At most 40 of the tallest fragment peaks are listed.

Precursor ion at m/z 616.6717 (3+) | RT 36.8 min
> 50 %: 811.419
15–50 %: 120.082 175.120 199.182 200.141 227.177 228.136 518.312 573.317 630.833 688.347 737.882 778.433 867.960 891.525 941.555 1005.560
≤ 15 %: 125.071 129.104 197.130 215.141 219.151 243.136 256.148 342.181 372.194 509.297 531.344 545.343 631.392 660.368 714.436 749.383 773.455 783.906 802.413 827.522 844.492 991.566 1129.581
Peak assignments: y1 175.120, y4 531.344, y10^2 573.317, y11^2 630.833, y12^2 688.347, y13^2 737.882, y14^2 811.419, y15^2 867.960, b2 227.177, y14-H2O^2 802.413, a2 199.182, immonium F 120.082
Putative peptide: ILFVDDESAVLDSLRR 99%
PTMs: none
Elemental formula: C81H134N22O27
Monoisotopic mass: 1846.9789 Da
Error: +7.8 ppm
Share of listed intensity explained: 49%
Backbone bonds with an ion: 8 of 15
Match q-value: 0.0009
Probably co-isolated: NLNIM(+15.99)LPFVR/2 at m/z 616.85, with b2 228.136, b3 342.181, y4 518.312, y5 631.392, y6 778.433, y8 1005.560

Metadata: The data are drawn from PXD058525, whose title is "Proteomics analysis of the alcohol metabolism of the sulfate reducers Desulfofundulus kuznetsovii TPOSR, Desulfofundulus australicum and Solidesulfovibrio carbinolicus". The proteins were cleaved with trypsin. Mass spectrometer: Orbitrap Exploris 480. Fragmentation method: HCD.